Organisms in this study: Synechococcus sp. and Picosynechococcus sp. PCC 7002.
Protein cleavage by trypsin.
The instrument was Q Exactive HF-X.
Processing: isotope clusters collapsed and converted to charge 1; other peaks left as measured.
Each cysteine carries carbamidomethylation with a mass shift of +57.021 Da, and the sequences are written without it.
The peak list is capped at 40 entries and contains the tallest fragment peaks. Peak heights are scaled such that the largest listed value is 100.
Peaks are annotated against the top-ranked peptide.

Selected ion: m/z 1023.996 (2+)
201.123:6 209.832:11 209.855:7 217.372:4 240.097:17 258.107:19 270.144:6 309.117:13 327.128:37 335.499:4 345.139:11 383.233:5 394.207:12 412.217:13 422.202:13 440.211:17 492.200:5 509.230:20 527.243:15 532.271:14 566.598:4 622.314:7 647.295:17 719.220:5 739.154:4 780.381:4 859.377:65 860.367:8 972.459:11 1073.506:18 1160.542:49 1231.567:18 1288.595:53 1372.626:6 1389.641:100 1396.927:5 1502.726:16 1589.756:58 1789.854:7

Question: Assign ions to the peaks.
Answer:
647.295: y5+
859.377: y7+
972.459: y8+
1073.506: y9+
1160.542: y10+
1231.567: y11+
1288.595: y12+
1389.641: y13+
1502.726: y14+
1589.756: y15+
258.107: b2+
345.139: b3+
1372.626: y13-NH3+
240.097: b2-H2O+
327.128: b3-H2O+
440.211: b4-H2O+
527.243: b5-H2O+
201.123: int SI

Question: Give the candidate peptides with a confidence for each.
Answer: EQSISITGASTLPN(+0.98)EEVDR
Confidence: 98%
Runners-up: nothing close